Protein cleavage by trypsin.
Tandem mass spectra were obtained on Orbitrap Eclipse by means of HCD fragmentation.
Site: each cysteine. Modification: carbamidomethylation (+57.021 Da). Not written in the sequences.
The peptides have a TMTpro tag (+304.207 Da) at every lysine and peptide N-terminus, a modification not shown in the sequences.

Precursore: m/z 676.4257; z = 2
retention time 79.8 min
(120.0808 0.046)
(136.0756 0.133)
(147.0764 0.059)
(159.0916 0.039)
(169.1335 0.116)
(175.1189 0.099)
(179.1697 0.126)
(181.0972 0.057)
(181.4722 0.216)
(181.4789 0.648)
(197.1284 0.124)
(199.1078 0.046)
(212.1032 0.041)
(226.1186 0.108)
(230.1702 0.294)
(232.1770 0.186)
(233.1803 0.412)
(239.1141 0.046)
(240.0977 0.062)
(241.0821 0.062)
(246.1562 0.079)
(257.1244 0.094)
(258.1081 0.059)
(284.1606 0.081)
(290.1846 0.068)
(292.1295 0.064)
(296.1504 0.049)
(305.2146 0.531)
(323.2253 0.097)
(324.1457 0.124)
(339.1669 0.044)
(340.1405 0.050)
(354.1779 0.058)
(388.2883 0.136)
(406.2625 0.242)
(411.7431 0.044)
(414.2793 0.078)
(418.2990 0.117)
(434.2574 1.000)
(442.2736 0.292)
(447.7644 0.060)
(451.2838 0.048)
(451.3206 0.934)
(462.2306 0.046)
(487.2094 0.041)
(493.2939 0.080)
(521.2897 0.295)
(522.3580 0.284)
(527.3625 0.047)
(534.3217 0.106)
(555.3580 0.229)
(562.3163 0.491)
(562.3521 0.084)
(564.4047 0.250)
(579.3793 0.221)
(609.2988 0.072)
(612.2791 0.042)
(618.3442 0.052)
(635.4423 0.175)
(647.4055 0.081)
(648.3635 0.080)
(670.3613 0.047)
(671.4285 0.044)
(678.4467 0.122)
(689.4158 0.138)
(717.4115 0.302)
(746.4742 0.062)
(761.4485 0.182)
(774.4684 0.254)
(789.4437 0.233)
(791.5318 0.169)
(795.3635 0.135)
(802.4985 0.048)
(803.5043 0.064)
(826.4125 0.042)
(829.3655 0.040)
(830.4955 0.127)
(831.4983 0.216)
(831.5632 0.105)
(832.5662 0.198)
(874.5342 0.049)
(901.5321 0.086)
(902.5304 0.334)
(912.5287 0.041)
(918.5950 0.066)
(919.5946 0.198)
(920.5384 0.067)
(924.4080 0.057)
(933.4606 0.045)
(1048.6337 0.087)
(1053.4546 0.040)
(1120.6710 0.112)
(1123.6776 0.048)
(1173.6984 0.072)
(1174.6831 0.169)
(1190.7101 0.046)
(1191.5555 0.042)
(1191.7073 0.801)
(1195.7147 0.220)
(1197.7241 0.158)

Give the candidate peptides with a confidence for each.
ESPVIAK
How sure: almost certain, 98%

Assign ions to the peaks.
434.2574 b1, 451.3206 y1, 305.2146 cleaved tag, 717.4115 b4, 521.2897 b2, 522.3580 y2, 406.2625 a1, 635.4423 y3, 689.4158 a4, 830.4955 b5, 831.5632 y5, 901.5321 b6, 284.1606 internal SPV, 493.2939 a2, 918.5950 y6, 618.3442 b3, 802.4985 a5, 451.2838 y6-NH3++

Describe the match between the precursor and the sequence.
Using the theoretical m/z of 676.4257, one obtains an error of 0.0 ppm.

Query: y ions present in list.
y1, y2, y3, y5 and y6.